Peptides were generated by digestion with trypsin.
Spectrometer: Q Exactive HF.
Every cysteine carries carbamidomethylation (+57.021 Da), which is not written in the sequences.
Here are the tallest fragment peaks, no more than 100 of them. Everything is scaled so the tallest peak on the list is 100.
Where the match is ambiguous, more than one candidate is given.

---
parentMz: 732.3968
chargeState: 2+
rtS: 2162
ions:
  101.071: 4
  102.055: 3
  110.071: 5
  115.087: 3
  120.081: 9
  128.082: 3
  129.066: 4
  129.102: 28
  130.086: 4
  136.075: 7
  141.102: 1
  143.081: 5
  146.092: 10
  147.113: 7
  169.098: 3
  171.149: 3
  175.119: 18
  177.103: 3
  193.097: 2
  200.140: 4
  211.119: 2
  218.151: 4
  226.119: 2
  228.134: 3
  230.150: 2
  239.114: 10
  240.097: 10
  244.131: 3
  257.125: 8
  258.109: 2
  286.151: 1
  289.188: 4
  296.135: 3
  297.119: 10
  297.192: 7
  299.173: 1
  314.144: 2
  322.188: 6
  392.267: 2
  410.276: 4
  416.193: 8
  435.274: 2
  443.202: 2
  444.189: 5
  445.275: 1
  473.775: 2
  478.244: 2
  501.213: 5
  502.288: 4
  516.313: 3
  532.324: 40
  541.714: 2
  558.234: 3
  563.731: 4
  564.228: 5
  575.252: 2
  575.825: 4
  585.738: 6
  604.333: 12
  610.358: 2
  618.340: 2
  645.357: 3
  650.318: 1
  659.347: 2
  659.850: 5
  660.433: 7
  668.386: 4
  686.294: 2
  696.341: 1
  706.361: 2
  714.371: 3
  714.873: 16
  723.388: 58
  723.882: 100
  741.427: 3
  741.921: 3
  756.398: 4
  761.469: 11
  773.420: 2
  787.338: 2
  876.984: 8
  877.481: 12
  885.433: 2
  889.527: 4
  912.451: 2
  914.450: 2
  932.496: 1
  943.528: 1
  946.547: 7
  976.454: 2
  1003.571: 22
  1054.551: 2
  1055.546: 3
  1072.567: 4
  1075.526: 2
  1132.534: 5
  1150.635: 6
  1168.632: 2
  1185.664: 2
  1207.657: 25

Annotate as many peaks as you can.
175.119 [y1 +R]; 322.188 [y2 +F]; 435.274 [y3 +I]; 532.324 [y4 +P]; 761.469 [y6 +TK]; 889.527 [y7 +Q]; 946.547 [y8 +G]; 473.775 [y8^2]; 1003.571 [y9 +G]; 502.288 [y9^2]; 1150.635 [y10 +F]; 575.825 [y10^2]; 1207.657 [y11 +G]; 604.333 [y11^2]; 257.125 [b2 +QQ]; 314.144 [b3 +G]; 575.252 [b6 +FGG]; 659.850 [y12-NH3^2]; 239.114 [b2-H2O]; 240.097 [b2-NH3]; 296.135 [b3-H2O]; 297.119 [b3-NH3]; 443.202 [b4-H2O]; 444.189 [b4-NH3]; 501.213 [b5-NH3]; 558.234 [b6-NH3]; 686.294 [b7-NH3]; 787.338 [b8-NH3]; 914.450 [b9-H2O]; 101.071 [a1]; 286.151 [a3]; 723.388 [precursor-H2O^2]; 723.882 [precursor-NH3^2]; 230.150 [int(TK)]; 120.081 [immonium F]

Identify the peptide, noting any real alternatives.
QQGFGGQTKPIFR [strong]

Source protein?
60S ribosomal protein L44 (A0A7M7GCY2), residues 45 to 57.

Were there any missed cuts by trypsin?
There are none.

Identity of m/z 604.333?
m/z 604.333 is y11^2: the last 11 residues (GFGGQTKPIFR), charge 2+.

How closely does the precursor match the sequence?
With a calculated m/z of 732.3913, the error comes to +7.5 ppm.